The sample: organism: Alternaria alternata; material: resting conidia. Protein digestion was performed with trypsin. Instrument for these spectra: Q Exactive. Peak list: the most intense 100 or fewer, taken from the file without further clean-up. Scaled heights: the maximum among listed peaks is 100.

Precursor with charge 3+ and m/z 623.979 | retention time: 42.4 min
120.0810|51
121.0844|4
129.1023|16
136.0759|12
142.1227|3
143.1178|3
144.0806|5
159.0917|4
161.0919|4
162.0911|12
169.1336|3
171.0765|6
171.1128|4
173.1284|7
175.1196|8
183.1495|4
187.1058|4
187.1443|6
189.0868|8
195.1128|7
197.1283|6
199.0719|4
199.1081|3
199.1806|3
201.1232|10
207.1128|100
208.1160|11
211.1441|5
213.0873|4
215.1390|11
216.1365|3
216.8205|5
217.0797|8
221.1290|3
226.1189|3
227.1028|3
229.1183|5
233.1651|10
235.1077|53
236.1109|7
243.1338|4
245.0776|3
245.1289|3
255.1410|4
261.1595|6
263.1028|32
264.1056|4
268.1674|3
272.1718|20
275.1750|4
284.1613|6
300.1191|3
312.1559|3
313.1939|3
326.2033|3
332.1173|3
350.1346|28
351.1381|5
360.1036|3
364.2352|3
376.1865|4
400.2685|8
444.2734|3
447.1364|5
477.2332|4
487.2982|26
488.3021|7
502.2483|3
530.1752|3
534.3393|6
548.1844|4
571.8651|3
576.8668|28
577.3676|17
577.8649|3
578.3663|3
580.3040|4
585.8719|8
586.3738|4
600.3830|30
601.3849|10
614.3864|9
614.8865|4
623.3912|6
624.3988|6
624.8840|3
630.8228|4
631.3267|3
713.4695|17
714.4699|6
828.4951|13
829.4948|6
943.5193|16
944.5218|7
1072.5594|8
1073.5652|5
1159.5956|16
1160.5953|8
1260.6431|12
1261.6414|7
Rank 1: SFDFLTSEDDILSKPR
Posterior probability: 0.99
Also possible: n/a
Mods: none
Calculated mass: 1868.9156 Da
Share of listed intensity explained: 71%
Backbone bonds with an ion: 13 of 15
Measured neutral mass: 1868.915 Da
Residues whose order the peaks leave open: S1-F2, F4-L5
Assigned peaks: y1 = 175.1196, y2 = 272.1718, y3 = 400.2685, y4 = 487.2982, y5 = 600.3830, y6 = 713.4695, y7 = 828.4951, y8 = 943.5193, y9 = 1072.5594, y10 = 1159.5956, y10++ = 580.3040, y11 = 1260.6431, y11++ = 630.8228, b2 = 235.1077, b3 = 350.1346, a2 = 207.1128, int TS-CO = 161.0919, int TS-H2O = 171.0765, int LS-CO = 173.1284, int LT-CO = 187.1443, int TS = 189.0868, int LT-H2O = 197.1283, int SE-H2O = 199.0719, int LS = 201.1232, int LT = 215.1390, int SK = 216.1365, int SE = 217.0797, int DI = 229.1183, int FL-CO = 233.1651, int ED = 245.0776, int FL = 261.1595, int FD = 263.1028, int EDD = 360.1036, int DFL = 376.1865, int SEDD = 447.1364, int DFLT = 477.2332, imm F = 120.0810, imm F iso1 = 121.0844, a2 iso1 = 208.1160, b2 iso1 = 236.1109, int FD iso1 = 264.1056, b3 iso1 = 351.1381, y4 iso1 = 488.3021, y5 iso1 = 601.3849, y11++ iso1 = 631.3267, y6 iso1 = 714.4699, y7 iso1 = 829.4948, y8 iso1 = 944.5218, y9 iso1 = 1073.5652, y10 iso1 = 1160.5953, y11 iso1 = 1261.6414